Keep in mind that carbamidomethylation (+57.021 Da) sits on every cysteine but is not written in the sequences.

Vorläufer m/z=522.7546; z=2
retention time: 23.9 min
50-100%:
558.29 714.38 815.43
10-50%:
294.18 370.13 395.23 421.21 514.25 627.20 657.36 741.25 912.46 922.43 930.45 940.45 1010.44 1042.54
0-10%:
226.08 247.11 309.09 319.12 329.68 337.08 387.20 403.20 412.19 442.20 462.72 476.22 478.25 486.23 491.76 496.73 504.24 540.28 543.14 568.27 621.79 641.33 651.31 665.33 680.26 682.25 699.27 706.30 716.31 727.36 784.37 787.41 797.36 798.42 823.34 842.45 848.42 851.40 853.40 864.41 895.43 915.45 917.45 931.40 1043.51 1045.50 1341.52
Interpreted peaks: {"294.18": "y2", "395.23": "y3", "412.19": "int(YTF)", "540.28": "y4-H2O", "558.29": "y4", "657.36": "y5", "714.38": "y6", "815.43": "y7", "912.46": "y8-H2O", "930.45": "y8"}
Proposed sequence: NDTGVYTFK - very strong, 99%
Mods: none
Chemical formula: C47H69N11O16
Theoretical neutral mass: 1043.4924 Da
Mass error: +2.2 ppm
Backbone bonds with an ion: 7 of 8
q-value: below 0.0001
Measured neutral mass: 1043.495 Da

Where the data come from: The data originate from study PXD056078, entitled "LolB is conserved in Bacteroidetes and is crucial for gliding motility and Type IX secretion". Sampled organism(s): Flavobacterium johnsoniae. Digested with trypsin. Analysis was carried out on timsTOF Pro.